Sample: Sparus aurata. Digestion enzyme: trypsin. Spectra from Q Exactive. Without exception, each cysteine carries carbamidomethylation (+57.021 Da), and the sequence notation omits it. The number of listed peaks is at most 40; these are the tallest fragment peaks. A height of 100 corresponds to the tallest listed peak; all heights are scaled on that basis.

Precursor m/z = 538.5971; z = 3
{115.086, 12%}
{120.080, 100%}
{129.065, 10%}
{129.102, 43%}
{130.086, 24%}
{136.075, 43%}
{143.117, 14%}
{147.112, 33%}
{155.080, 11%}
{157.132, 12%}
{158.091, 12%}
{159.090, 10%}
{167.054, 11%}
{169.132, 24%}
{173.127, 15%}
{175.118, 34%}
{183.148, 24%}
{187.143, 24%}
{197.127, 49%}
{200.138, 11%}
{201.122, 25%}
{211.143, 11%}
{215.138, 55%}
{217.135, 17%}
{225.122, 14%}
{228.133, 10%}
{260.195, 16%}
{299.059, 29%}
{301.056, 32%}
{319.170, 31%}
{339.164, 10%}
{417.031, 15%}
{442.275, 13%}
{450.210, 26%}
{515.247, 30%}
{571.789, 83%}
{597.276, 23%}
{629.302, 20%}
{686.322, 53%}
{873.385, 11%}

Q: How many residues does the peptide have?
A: A total of 13 residues.

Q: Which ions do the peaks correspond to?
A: 175.118 y1 +R | 319.170 y3 +SG | 450.210 y4 +M | 597.276 y5 +F | 873.385 y7 +FE | 515.247 y8++ +R | 571.789 y9++ +I | 629.302 y10++ +D | 686.322 y11++ +N | 158.091 y1-NH3 | 225.122 b2-H2O | 339.164 b3-H2O | 215.138 a2 | 200.138 internal LN-CO | 228.133 internal LN | 120.080 F immonium

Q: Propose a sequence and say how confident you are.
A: ELNDIRFEFMSGR
Confidence: 0.99
Competing matches: -